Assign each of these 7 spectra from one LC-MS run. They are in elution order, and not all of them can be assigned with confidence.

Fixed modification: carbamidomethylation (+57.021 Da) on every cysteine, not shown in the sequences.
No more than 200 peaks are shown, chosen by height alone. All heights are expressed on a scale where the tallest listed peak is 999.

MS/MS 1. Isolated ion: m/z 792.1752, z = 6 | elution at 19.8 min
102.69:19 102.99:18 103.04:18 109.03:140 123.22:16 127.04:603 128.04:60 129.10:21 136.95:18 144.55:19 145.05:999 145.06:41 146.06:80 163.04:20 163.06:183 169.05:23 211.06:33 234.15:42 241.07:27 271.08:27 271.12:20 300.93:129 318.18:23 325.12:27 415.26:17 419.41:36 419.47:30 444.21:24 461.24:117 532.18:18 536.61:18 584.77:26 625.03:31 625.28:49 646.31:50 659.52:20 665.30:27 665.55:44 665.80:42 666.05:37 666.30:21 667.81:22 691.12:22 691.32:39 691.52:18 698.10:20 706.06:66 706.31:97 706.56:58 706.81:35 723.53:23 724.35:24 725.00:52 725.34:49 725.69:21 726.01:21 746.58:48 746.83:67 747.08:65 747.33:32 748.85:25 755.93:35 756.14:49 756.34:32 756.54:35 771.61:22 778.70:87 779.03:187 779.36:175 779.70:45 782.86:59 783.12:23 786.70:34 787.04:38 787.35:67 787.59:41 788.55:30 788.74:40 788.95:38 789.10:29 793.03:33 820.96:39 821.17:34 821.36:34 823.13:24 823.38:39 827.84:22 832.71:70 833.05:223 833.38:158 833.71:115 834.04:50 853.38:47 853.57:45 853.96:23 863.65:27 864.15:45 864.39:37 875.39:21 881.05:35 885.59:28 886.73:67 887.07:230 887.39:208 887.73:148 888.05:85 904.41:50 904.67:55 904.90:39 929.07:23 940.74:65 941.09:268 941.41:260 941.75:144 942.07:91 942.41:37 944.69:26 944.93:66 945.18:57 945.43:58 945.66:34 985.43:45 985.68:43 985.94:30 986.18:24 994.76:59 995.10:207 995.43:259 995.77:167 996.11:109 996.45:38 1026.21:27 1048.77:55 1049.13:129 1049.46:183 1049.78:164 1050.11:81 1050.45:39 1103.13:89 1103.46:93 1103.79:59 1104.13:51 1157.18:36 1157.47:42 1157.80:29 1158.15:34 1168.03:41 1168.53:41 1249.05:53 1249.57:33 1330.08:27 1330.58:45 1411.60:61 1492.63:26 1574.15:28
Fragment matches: no ion series assigned
Top hit: none found
Measured neutral mass: 4747.008 Da

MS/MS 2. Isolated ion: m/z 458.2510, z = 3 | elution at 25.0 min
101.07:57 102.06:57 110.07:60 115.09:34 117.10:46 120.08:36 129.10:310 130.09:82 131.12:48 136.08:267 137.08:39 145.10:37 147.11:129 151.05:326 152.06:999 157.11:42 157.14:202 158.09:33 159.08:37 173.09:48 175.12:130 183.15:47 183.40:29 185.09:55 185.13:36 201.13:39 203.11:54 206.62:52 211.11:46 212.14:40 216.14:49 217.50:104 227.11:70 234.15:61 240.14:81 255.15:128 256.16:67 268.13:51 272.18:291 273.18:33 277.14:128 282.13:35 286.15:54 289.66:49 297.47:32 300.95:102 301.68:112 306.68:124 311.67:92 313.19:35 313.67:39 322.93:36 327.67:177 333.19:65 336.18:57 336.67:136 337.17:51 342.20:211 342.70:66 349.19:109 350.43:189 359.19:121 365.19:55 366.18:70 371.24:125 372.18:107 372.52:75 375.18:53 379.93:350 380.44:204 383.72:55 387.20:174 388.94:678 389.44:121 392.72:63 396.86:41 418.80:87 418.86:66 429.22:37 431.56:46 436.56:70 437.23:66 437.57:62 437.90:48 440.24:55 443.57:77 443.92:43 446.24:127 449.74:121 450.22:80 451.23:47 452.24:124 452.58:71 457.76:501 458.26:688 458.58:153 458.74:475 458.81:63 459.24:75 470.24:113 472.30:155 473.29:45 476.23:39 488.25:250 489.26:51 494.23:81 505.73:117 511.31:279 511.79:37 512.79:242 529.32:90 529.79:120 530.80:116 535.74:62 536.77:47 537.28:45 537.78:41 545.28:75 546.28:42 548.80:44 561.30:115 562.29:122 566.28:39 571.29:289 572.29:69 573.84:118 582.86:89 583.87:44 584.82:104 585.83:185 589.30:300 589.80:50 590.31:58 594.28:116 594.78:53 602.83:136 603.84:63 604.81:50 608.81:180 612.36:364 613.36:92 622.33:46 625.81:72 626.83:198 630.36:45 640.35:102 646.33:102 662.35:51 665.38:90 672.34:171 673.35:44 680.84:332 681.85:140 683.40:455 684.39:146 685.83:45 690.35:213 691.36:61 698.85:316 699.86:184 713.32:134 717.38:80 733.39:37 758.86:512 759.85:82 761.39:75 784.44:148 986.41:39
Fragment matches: no ion series assigned
Top hit: no confident match
Measured neutral mass: 1371.731 Da

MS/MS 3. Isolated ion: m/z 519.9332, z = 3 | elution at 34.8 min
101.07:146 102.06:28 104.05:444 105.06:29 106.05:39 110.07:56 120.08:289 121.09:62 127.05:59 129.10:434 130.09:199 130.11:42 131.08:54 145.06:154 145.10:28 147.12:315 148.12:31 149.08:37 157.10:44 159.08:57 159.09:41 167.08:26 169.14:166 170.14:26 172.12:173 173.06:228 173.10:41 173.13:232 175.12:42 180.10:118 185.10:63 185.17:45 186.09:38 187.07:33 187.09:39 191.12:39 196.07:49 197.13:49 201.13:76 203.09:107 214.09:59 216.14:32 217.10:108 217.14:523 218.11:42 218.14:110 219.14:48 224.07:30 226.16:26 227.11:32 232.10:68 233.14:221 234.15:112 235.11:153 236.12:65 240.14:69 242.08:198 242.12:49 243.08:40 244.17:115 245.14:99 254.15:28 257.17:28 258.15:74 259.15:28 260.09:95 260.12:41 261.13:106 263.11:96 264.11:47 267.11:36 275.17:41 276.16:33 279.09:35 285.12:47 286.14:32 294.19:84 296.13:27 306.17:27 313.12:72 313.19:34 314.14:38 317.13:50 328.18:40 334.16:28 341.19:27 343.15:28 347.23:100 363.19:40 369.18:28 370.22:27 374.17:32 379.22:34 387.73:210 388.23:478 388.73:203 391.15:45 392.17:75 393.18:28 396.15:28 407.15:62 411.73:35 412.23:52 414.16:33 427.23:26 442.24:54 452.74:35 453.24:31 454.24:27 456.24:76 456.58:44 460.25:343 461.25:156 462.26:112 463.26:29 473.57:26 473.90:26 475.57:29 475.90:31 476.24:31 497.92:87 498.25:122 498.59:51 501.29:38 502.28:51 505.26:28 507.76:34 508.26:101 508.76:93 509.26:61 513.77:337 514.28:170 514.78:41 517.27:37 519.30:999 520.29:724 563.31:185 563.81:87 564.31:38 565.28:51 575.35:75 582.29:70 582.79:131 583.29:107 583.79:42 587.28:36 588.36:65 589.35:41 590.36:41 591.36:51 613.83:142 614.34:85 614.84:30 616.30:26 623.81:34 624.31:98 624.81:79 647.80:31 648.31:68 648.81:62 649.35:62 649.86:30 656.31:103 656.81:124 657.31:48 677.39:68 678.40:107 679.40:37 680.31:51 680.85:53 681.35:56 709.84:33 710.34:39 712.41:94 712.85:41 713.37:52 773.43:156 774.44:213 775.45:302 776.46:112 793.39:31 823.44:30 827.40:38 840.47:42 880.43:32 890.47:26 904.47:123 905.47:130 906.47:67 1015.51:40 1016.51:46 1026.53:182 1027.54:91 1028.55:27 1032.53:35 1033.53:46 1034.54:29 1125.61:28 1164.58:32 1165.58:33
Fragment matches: no ion series assigned
Top hit: unassigned
Measured neutral mass: 1556.778 Da

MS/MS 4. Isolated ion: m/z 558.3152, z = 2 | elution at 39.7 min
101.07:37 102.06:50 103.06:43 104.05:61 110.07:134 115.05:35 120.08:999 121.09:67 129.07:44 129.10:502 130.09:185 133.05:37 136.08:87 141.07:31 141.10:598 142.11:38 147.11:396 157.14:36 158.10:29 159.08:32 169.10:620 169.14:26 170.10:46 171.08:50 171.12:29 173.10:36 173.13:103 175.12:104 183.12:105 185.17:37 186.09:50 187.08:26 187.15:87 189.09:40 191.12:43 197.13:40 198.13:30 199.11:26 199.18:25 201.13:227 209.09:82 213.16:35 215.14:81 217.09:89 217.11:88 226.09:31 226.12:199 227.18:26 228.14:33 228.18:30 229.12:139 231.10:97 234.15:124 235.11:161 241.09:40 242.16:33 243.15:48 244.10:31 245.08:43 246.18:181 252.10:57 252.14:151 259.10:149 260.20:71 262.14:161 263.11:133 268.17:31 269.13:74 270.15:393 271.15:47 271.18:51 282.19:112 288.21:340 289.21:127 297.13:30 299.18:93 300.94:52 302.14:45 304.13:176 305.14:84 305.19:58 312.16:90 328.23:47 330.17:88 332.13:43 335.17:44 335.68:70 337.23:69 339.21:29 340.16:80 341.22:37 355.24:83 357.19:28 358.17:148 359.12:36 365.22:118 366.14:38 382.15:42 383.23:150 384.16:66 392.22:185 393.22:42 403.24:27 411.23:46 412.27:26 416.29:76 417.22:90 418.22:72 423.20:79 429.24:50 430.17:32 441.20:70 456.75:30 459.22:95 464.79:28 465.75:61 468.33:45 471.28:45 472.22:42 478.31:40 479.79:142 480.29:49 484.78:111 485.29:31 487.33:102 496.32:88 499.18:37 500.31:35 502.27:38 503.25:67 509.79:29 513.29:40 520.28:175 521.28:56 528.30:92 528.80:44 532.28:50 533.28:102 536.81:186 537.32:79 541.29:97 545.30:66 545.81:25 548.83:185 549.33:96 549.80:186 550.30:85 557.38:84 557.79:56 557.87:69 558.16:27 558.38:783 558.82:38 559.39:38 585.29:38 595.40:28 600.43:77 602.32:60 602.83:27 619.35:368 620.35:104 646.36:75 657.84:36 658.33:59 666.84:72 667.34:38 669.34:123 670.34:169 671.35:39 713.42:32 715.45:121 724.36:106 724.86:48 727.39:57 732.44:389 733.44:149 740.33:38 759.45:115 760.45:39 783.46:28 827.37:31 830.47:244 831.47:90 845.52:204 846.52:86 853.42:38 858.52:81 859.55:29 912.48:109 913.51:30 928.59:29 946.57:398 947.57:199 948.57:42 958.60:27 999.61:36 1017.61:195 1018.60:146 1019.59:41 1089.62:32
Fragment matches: no ion series assigned
Top hit: not identified
Measured neutral mass: 1114.616 Da

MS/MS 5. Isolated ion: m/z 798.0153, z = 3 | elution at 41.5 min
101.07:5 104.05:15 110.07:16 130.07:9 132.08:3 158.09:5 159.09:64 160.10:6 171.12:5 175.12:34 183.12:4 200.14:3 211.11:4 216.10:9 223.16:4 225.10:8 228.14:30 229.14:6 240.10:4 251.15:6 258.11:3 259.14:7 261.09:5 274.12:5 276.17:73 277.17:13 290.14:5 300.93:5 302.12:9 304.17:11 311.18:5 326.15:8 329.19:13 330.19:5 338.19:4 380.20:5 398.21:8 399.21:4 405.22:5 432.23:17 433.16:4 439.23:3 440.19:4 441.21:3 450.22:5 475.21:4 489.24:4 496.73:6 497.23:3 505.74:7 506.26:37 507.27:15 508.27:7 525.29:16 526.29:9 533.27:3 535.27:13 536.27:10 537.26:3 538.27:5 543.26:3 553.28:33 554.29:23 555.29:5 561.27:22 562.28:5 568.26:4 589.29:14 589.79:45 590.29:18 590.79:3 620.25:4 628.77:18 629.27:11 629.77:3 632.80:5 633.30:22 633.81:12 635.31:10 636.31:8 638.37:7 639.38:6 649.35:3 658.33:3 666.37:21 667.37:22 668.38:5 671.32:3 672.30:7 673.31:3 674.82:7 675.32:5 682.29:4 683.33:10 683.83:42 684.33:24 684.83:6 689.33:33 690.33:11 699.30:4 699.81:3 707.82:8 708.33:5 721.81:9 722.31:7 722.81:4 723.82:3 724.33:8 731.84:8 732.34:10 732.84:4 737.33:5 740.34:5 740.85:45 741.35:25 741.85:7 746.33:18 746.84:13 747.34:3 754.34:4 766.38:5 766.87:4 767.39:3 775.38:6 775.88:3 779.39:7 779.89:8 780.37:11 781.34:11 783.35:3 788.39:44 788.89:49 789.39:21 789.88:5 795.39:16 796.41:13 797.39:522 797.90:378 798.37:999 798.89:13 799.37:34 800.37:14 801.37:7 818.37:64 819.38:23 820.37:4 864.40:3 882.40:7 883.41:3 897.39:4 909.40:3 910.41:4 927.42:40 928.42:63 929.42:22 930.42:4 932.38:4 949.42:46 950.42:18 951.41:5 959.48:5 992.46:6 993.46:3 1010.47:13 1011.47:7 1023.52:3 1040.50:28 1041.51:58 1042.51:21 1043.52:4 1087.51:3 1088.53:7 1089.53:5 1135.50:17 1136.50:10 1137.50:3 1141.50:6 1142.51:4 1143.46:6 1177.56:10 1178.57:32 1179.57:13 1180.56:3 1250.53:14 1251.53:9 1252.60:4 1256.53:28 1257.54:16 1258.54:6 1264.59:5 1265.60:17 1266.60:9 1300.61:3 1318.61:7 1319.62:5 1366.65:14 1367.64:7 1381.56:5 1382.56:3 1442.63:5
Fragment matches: no ion series assigned
Top hit: no confident match
Measured neutral mass: 2391.024 Da

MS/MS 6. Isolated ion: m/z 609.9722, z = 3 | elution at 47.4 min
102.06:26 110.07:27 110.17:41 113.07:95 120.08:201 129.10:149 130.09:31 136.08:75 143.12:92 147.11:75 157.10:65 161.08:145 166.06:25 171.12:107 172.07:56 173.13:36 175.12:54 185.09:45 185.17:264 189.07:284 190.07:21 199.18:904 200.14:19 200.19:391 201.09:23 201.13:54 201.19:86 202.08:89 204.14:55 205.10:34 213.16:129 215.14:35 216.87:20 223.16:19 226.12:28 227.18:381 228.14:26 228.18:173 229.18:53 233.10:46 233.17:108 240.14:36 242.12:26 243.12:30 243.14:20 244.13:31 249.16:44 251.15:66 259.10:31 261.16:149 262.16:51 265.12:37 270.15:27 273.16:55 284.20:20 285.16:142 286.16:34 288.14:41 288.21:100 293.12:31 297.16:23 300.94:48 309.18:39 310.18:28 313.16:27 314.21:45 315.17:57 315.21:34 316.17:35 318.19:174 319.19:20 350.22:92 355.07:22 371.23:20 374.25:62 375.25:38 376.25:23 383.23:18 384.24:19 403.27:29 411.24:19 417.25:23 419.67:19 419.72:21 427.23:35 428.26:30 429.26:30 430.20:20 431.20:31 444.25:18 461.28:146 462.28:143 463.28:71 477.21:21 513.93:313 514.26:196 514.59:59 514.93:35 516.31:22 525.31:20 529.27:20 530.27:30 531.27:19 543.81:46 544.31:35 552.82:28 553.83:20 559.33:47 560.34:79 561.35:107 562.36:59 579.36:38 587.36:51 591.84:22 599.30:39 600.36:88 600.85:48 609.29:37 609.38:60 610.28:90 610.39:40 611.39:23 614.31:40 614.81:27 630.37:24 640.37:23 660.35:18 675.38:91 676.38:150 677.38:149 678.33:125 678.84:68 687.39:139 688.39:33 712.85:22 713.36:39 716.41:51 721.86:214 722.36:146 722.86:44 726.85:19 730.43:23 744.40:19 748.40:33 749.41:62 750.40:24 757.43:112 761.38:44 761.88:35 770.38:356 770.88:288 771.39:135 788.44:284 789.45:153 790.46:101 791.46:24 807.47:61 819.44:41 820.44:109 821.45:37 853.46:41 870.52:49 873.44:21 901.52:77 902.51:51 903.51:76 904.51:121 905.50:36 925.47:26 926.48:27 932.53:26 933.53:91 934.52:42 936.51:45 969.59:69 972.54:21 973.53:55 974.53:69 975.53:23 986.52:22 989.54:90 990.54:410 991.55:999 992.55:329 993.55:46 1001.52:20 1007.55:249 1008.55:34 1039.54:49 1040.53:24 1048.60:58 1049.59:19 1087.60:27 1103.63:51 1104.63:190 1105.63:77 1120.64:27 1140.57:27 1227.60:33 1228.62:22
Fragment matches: no ion series assigned
Top hit: none found
Measured neutral mass: 1826.895 Da

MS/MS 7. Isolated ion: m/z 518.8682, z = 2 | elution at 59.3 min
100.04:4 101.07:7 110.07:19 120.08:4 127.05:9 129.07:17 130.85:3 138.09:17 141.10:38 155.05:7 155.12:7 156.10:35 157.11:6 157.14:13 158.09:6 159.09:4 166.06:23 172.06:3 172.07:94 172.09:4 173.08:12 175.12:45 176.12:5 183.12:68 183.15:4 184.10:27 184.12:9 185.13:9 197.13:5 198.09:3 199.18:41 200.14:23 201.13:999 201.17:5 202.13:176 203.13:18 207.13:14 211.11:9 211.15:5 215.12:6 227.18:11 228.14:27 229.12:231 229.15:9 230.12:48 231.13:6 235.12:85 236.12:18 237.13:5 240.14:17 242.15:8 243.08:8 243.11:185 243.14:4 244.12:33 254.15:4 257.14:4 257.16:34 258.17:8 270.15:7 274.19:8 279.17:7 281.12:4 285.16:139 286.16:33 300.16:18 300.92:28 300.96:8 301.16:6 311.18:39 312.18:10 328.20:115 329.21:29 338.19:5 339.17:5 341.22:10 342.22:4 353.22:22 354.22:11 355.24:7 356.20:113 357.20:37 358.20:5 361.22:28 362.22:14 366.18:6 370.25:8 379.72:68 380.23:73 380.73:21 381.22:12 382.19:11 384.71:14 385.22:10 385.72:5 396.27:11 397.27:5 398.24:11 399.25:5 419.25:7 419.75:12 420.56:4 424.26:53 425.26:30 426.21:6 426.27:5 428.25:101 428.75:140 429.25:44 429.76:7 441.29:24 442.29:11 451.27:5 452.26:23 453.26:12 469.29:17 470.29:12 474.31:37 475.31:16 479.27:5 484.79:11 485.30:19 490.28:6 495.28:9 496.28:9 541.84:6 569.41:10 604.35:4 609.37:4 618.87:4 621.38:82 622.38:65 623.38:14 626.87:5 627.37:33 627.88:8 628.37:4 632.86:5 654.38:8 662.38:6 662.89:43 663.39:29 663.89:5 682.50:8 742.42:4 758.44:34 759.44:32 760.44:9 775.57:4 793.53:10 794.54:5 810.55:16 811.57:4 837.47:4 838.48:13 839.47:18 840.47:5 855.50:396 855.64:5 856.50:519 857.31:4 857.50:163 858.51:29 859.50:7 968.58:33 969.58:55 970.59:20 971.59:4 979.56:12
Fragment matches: no ion series assigned
Top hit: no peptide assigned
Measured neutral mass: 1035.722 Da

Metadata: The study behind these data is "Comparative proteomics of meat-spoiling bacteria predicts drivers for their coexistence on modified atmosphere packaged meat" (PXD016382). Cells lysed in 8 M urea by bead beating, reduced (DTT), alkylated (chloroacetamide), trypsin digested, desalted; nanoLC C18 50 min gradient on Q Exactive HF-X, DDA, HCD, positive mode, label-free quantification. Conditions of this sample: material: bacterial cells; medium: meat simulation medium; time: exponential growth phase. The peptides result from digestion with trypsin. Fragmentation by HCD; spectra measured on Q Exactive HF-X.